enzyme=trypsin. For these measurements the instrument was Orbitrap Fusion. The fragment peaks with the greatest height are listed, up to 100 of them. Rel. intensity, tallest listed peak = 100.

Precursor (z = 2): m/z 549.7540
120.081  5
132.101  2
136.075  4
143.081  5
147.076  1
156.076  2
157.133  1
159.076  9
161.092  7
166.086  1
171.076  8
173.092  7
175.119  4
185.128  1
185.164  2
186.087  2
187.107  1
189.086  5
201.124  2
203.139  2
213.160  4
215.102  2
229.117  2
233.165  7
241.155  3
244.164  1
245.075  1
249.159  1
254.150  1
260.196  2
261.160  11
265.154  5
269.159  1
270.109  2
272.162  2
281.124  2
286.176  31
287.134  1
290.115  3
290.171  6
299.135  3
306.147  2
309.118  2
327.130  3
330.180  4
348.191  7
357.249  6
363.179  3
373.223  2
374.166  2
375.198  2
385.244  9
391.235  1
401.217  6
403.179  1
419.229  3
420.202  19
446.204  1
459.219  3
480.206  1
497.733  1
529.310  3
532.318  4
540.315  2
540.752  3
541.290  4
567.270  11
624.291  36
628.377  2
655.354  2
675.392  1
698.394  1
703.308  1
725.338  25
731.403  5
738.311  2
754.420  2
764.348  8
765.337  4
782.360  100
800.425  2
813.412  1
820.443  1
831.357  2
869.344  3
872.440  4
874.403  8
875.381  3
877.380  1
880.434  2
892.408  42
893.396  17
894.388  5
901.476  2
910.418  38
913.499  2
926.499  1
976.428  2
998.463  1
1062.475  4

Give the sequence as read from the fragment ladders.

The precursor has m/z 549.7540 and charge 2+, which gives a neutral mass of 1097.493 Da.

The y series is read from the C-terminus and starts from water plus a proton (19.018):
y1 175.119: +156.101 = R
y3 363.179: +188.060 = a gap that fits G + M, or S + T (order open)
y4 420.202: +57.023 = G
y5 567.270: +147.068 = F
y6 624.291: +57.021 = G
y7 725.338: +101.047 = T
y8 782.360: +57.022 = G
y9 910.418: +128.058 = Q
Gap between the last y ion and the whole peptide (MH+): 188.08 = a gap that fits S + T (order open)

b series, N-terminal residue first, counted from a proton (1.007):
b2 189.086: +188.079 = a gap that fits G + M, or S + T (order open)
b4 374.166: +185.080 = a gap that fits A + N, or G + Q (order open)

From these steps alone: [gap 188.079]QGTGFG[gap 188.060]R.

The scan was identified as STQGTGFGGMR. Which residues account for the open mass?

ST accounts for the 188.079 gap (calc. 188.080).
GM accounts for the 188.060 gap (calc. 188.062).
Its calculated mass is 1097.492 Da, and the precursor gives 1097.493.

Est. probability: 99%
Peak labels: 120.081 is imm F | 159.076 is internal GT | 161.092 is a2 | 171.076 is b2-H2O | 175.119 is y1 | 186.087 is internal QG | 189.086 is b2 | 287.134 is internal TQG | 299.135 is b3-H2O | 363.179 is y3 | 374.166 is b4 | 403.179 is y4-NH3 | 420.202 is y4 | 540.752 is precursor-H2O++ | 567.270 is y5 | 624.291 is y6 | 725.338 is y7 | 764.348 is y8-H2O | 765.337 is y8-NH3 | 782.360 is y8 | 892.408 is y9-H2O | 893.396 is y9-NH3 | 910.418 is y9